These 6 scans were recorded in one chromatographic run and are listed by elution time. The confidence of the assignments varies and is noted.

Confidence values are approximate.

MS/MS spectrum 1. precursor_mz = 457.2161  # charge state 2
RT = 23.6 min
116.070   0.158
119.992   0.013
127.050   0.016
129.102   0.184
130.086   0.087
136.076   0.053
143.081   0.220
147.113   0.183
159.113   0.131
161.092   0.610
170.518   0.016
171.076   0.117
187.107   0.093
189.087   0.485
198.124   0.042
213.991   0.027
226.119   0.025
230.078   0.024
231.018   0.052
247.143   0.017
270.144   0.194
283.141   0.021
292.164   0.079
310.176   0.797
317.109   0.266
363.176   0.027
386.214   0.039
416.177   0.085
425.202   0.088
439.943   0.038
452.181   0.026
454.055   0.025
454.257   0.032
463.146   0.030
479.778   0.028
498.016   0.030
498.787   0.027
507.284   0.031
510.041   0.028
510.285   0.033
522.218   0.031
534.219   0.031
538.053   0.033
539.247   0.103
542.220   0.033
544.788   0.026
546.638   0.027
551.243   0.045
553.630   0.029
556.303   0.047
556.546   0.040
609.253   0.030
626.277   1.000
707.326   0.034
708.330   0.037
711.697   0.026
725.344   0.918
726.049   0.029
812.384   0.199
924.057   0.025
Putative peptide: TSVSNDYK
Reliability: 0.99
What each peak is:
m/z 147.113: y1
m/z 310.176: y2
m/z 425.202: y3
m/z 539.247: y4
m/z 626.277: y5
m/z 725.344: y6
m/z 363.176: y6(2+)
m/z 812.384: y7
m/z 189.087: b2
m/z 129.102: y1-18
m/z 130.086: y1-17
m/z 292.164: y2-18
m/z 522.218: y4-17
m/z 609.253: y5-17
m/z 171.076: b2-18
m/z 270.144: b3-18
m/z 161.092: a2
m/z 159.113: internal SV-28
m/z 187.107: internal SV
m/z 230.078: internal ND
m/z 317.109: internal SND
m/z 416.177: internal VSND
m/z 136.076: imm. Y

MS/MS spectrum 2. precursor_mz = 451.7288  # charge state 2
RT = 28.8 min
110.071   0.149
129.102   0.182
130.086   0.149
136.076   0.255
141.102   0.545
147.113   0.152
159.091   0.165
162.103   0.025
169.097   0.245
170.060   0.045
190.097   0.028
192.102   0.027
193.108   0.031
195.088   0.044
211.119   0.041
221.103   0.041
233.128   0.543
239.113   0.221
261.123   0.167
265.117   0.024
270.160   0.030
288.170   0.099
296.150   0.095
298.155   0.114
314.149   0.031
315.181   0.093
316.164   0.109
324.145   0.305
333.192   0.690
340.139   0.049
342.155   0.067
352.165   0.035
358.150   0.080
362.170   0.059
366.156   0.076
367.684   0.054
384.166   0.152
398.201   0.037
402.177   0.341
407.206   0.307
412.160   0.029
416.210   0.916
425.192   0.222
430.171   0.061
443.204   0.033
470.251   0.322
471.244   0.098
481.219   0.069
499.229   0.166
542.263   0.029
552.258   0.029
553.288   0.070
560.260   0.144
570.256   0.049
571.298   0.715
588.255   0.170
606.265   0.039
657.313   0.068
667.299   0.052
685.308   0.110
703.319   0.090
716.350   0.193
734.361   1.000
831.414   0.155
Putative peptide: APYTHWK
Reliability: 0.99
What each peak is:
m/z 147.113: y1
m/z 333.192: y2
m/z 470.251: y3
m/z 571.298: y4
m/z 734.361: y5
m/z 367.684: y5(2+)
m/z 831.414: y6
m/z 416.210: y6(2+)
m/z 169.097: b2
m/z 129.102: y1-18
m/z 130.086: y1-17
m/z 315.181: y2-18
m/z 316.164: y2-17
m/z 553.288: y4-18
m/z 716.350: y5-18
m/z 407.206: y6-18(2+)
m/z 314.149: b3-18
m/z 552.258: b5-18
m/z 141.102: a2
m/z 211.119: internal TH-28
m/z 221.103: internal TH-18
m/z 233.128: internal PY-28
m/z 239.113: internal TH
m/z 261.123: internal PY
m/z 265.117: internal YT
m/z 296.150: internal HW-28
m/z 324.145: internal HW
m/z 362.170: internal PYT
m/z 384.166: internal YTH-18
m/z 402.177: internal YTH
m/z 425.192: internal THW
m/z 499.229: internal PYTH
m/z 588.255: internal YTHW
m/z 685.308: internal PYTHW
m/z 110.071: imm. H
m/z 136.076: imm. Y
m/z 159.091: imm. W

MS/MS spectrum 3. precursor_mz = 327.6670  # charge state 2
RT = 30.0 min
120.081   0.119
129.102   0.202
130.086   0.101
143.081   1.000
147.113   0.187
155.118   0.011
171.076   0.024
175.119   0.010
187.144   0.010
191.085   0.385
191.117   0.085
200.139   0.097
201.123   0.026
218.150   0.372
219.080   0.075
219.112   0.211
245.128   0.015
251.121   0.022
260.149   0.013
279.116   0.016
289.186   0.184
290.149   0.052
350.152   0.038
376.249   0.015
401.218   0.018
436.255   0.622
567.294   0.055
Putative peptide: SMFAAK
Reliability: 0.99
What each peak is:
m/z 147.113: y1
m/z 218.150: y2
m/z 289.186: y3
m/z 436.255: y4
m/z 567.294: y5
m/z 219.080: b2
m/z 129.102: y1-18
m/z 130.086: y1-17
m/z 200.139: y2-18
m/z 201.123: y2-17
m/z 191.085: a2
m/z 143.081: internal AA
m/z 191.117: internal FA-28
m/z 219.112: internal FA
m/z 251.121: internal MF-28
m/z 279.116: internal MF
m/z 290.149: internal FAA
m/z 350.152: internal MFA
m/z 120.081: imm. F

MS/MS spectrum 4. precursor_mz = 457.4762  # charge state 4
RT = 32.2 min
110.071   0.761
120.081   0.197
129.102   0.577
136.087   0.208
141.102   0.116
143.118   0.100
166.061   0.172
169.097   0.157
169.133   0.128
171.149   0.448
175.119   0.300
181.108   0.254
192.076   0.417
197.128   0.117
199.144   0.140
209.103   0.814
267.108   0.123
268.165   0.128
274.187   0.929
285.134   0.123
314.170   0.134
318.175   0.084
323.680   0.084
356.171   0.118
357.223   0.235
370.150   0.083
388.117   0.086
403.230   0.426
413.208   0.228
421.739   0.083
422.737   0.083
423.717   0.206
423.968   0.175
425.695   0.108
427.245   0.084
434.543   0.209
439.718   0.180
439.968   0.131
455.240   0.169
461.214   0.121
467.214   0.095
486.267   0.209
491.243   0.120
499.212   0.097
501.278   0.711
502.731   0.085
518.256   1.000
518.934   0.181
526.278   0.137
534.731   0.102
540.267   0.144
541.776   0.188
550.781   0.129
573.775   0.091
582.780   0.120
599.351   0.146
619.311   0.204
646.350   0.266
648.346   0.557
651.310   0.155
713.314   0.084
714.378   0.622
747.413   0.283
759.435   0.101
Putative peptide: AHFGIHEEM(ox)LKDEVR
Reliability: 0.99
What each peak is:
m/z 175.119: y1
m/z 274.187: y2
m/z 403.230: y3
m/z 518.256: y4
m/z 646.350: y5
m/z 323.680: y5(2+)
m/z 759.435: y6
m/z 582.780: y9(2+)
m/z 651.310: y10(2+)
m/z 434.543: y10(3+)
m/z 491.243: y12(3+)
m/z 540.267: y13(3+)
m/z 439.718: y14(4+)
m/z 209.103: b2
m/z 356.171: b3
m/z 526.278: b5
m/z 461.214: b8(2+)
m/z 534.731: b9(2+)
m/z 550.781: y9-64(2+)
m/z 573.775: y9-18(2+)
m/z 619.311: y10-64(2+)
m/z 181.108: a2
m/z 267.108: internal HE
m/z 285.134: internal HF
m/z 455.240: internal HFGI
m/z 110.071: imm. H
m/z 120.081: imm. F
m/z 439.968: y14(4+) isotope

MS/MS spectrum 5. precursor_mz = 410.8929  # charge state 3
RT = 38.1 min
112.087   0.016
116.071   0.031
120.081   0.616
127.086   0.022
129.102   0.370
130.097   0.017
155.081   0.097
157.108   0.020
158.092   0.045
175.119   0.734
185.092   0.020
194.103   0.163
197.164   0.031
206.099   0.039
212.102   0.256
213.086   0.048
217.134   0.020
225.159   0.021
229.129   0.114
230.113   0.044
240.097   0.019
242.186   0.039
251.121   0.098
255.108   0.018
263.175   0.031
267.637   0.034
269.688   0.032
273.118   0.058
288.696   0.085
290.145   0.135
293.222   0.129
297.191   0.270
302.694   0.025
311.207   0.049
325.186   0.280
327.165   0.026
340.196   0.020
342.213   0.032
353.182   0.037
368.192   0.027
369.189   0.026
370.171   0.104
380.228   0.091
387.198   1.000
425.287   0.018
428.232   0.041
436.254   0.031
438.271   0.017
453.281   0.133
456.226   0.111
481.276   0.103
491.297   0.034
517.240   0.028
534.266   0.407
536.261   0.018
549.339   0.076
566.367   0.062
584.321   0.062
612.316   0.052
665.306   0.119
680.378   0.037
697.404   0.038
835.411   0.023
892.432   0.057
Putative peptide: LKPGGLMFPDR
Reliability: 0.95
Other possibilities: KLPGGLMFPDR, probability 0.05
What each peak is, assuming the first:
m/z 175.119: y1
m/z 290.145: y2
m/z 387.198: y3
m/z 194.103: y3(2+)
m/z 534.266: y4
m/z 267.637: y4(2+)
m/z 665.306: y5
m/z 835.411: y7
m/z 892.432: y8
m/z 242.186: b2
m/z 453.281: b5
m/z 566.367: b6
m/z 697.404: b7
m/z 157.108: y1-18
m/z 158.092: y1-17
m/z 273.118: y2-17
m/z 369.189: y3-18
m/z 370.171: y3-17
m/z 517.240: y4-17
m/z 225.159: b2-17
m/z 436.254: b5-17
m/z 549.339: b6-17
m/z 680.378: b7-17
m/z 425.287: a5
m/z 127.086: internal PG-28
m/z 155.081: internal PG
m/z 185.092: internal PD-28
m/z 212.102: internal PGG
m/z 213.086: internal PD
m/z 325.186: internal PGGL
m/z 340.196: internal KPGG
m/z 456.226: internal PGGLM
m/z 112.087: imm. R-17
m/z 120.081: imm. F

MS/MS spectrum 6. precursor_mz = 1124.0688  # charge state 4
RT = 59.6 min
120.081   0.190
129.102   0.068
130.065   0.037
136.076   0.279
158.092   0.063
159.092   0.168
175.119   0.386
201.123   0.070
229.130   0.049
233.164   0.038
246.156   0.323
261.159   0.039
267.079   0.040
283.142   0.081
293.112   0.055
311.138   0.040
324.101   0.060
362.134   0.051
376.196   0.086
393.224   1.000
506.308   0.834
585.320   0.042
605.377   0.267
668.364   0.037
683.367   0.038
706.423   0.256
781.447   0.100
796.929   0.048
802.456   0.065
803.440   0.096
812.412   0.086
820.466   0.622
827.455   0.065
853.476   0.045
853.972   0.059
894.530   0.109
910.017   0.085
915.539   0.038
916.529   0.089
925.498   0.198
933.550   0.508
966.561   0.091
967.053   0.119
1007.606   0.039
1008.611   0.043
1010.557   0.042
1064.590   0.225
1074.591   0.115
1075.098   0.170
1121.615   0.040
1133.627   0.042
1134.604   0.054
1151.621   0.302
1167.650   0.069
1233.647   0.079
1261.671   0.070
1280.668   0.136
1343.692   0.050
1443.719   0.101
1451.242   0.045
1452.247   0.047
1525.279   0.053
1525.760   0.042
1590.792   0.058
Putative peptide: KVEEVELPVEK(carb)VDIIISEWMGYC(cam)LFYESMLNTVIFAR
Reliability: 0.75
Other possibilities: (carb)-KVEEVELPVEKVDIIISEWMGYC(cam)LFYESMLNTVIFAR, probability 0.15
What each peak is, assuming the first:
m/z 175.119: y1
m/z 246.156: y2
m/z 393.224: y3
m/z 506.308: y4
m/z 605.377: y5
m/z 706.423: y6
m/z 820.466: y7
m/z 933.550: y8
m/z 1064.590: y9
m/z 1151.621: y10
m/z 1280.668: y11
m/z 1443.719: y12
m/z 1590.792: y13
m/z 585.320: b5
m/z 827.455: b7
m/z 1525.760: b25(2+)
m/z 158.092: y1-17
m/z 229.130: y2-17
m/z 376.196: y3-17
m/z 802.456: y7-18
m/z 803.440: y7-17
m/z 915.539: y8-18
m/z 916.529: y8-17
m/z 1134.604: b10-18
m/z 201.123: internal IS
m/z 233.164: internal LF-28
m/z 261.159: internal LF
m/z 283.142: internal FY-28
m/z 293.112: internal YE
m/z 311.138: internal FY
m/z 324.101: internal YC(cam)
m/z 120.081: imm. F
m/z 136.076: imm. Y
m/z 159.092: imm. W

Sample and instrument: Source organism: Homo sapiens. Peptides were fragmented with HCD.